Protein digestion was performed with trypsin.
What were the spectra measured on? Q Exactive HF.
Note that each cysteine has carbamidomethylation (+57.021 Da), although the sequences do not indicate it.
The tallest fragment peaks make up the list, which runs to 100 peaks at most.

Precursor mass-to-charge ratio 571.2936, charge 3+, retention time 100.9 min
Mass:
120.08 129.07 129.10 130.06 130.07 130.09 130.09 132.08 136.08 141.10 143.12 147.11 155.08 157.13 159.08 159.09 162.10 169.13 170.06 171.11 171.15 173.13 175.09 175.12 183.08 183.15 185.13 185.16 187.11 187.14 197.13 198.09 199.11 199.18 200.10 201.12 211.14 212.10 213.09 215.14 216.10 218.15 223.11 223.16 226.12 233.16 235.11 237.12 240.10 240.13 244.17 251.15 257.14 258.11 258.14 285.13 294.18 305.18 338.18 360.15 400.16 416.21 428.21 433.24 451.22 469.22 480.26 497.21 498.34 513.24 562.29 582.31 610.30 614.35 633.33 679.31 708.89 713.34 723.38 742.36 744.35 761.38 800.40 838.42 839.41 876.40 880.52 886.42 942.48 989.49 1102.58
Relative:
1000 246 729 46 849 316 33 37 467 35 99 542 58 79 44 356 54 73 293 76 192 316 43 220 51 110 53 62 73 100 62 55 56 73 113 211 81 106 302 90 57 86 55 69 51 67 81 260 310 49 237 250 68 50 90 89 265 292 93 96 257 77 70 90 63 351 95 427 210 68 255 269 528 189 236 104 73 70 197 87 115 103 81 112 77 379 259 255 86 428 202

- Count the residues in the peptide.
  A total of 15 residues.

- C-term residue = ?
  That is lysine (K).

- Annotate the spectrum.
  {"F immonium": 120.08, "y(1)-H2O": 129.10, "y(1)": 147.11, "b(5)": 610.30, "y(9)": 989.49, "int. PDFH": 497.21, "y(8)": 876.40, "y(1)-NH3": 130.09, "y(3)": 305.18, "a(5)": 582.31, "int. DFH": 400.16, "y(5)": 562.29, "y(6)": 633.33, "y(2)-NH3": 201.12, "y(10)": 1102.58, "b(6)": 723.38, "y(7)-NH3": 744.35, "a(2)": 183.15, "y(7)": 761.38, "int. PDF": 360.15, "y(4)": 433.24, "y(13)-H2O^2": 742.36, "y(2)": 218.15, "b(2)": 211.14, "y(4)-NH3": 416.21, "int. LDQA": 428.21, "int. DFHL": 513.24}

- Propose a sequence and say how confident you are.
  IPDFHLLDQAEQSAK
Confidence: firm
Close rivals: n/a

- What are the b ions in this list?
  b2, b5 and b6.

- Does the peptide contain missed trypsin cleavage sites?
  No missed cleavages.

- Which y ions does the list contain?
  y1, y2, y3, y4, y5, y6, y7, y8, y9 and y10.